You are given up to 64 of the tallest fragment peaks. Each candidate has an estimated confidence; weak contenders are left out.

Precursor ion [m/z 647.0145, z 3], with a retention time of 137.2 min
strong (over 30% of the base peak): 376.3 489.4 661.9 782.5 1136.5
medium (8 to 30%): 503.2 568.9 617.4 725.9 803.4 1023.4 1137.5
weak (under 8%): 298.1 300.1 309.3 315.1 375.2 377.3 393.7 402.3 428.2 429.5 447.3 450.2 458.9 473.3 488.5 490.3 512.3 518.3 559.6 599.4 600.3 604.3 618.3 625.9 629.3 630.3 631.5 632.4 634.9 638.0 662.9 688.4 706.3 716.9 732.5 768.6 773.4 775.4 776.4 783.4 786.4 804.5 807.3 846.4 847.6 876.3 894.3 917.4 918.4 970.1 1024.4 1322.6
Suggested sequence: [TMT6plex]-EMSETSELWQIK[TMT6plex]
ID confidence: 0.99
PTMs: a TMT 6/10/11-plex tag on the N-terminus and a TMT 6/10/11-plex tag on K12
Theoretical neutral mass: 1938.0174 Da
Intensity explained: 84%
Bonds covered: 7 of 11
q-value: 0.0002
Protein: Anaphase-promoting complex subunit 1 (ANAPC1, Q9H1A4)
Protein's organism: Homo sapiens
Precursor neutral mass: 1938.022 Da
Stretches of unproven order: E1-E4, S6-E7
Matched peaks: y3++ (309.3), y1 (376.3), y1 iso1 (377.3), y4++ (402.3), y5++ (458.9), y2 (489.4), b7-H2O++ (503.2), b7++ (512.3), b8++ (568.9), y3-NH3 (600.3), y3 (617.4), y3 iso1 (618.3), b9++ (661.9), b4 (706.3), b10++ or y10++ (725.9), b11-H2O++ (773.4), b11++ (782.5), y4-NH3 (786.4), y4 (803.4), y4 iso1 (804.5), b5 (807.3), b7 (1023.4), b7 iso1 (1024.4), b8 (1136.5), b8 iso1 (1137.5), b9 (1322.6)

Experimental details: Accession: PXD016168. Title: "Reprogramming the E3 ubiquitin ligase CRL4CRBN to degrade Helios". organism=Homo sapiens. Sample conditions: run type: fraction series; strain: Jurkat; material: cells; health: T-cell acute lymphoblastic leukemia cell line; time: 4 hours; tmt channels: vehicle (DMSO) x3, ALV1 1 µM, ALV2 1 µM; fraction: 4. Cleavage enzyme: trypsin. Spectra from Orbitrap Fusion Lumos, fragmentation method CID. Fragments were measured at unit resolution, so match them within 0.5 m/z.